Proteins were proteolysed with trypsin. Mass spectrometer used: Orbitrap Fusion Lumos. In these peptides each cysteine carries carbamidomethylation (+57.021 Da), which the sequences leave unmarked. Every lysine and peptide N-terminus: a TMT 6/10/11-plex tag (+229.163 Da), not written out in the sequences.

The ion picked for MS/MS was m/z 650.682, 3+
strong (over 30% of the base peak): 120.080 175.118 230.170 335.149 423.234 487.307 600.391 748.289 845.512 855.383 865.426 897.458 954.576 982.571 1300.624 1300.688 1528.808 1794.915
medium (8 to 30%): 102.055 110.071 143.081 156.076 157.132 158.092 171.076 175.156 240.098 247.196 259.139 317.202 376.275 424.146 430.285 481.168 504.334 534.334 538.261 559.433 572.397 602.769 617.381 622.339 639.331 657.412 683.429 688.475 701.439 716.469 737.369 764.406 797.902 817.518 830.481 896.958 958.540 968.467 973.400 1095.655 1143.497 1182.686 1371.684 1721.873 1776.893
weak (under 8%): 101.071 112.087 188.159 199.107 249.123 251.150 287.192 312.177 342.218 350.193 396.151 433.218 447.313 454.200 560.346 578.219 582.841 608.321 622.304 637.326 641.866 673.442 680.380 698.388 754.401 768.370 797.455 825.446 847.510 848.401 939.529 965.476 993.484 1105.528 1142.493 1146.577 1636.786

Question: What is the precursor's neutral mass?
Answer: 1949.024 Da, obtained as 3 × (m/z − 1.00728).

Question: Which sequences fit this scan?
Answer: KEEHLSTEDFTR
Est. probability: 99%
Other possibilities: none

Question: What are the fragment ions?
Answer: y1 (175.118), y3 (423.234), y4 (538.261), y7 (855.383), y8 (968.467), y9 (1105.528), b2 (716.469), b3 (845.512), b4 (982.571), b5 (1095.655), b6 (1182.686), b9 2+ (764.406), y1-NH3 (158.092), y2-NH3 (259.139), b6-H2O 2+ (582.841), a1 (559.433), a2 (688.475), a3 (817.518), a4 (954.576), int EEH (396.151), immonium E (102.055), immonium H (110.071), immonium R-NH3 (112.087), immonium F (120.080), whole tag (230.170)

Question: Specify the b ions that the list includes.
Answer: b2, b3, b4, b5, b6 and b9.

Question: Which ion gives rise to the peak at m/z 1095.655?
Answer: Ion b5 is the peak at m/z 1095.655: the first 5 residues (KEEHL), charge 1+.